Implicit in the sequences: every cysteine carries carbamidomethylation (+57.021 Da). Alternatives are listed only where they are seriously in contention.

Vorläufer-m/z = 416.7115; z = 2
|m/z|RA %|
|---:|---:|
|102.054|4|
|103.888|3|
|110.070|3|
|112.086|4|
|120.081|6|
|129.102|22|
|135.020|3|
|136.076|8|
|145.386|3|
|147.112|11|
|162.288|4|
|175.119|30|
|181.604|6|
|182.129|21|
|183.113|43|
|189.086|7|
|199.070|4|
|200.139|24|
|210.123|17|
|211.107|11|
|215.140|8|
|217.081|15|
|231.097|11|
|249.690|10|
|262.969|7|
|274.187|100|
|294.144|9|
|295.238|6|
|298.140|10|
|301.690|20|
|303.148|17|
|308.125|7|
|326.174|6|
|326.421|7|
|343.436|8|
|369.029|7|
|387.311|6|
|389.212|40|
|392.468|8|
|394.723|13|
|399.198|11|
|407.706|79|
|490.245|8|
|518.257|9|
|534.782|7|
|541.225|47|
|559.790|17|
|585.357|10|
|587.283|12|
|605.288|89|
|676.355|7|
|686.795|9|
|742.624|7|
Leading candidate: QVSEDVR [99%]
Modifications: none
Elemental formula: C33H57N11O14
Theoretical neutral mass: 831.4086 Da
Error: -0.2 ppm
Peak annotations: y1 +R 175.119, y2 +V 274.187, y3 +D 389.212, y4 +E 518.257, y5 +S 605.288, y5++ 303.148, y5-H2O 587.283, y5-H2O++ 294.144, b2-H2O 210.123, b2-NH3 211.107, b3-NH3 298.140, b5-H2O 541.225, a2 200.139, precursor-H2O++ 407.706, internal SE-CO 189.086, internal SE-H2O 199.070, internal SE 217.081, imm(E) 102.054, imm(R-NH3) 112.086

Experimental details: Experimental condition: run type: standard. Fragmentation | HCD. Source: synthetic peptides.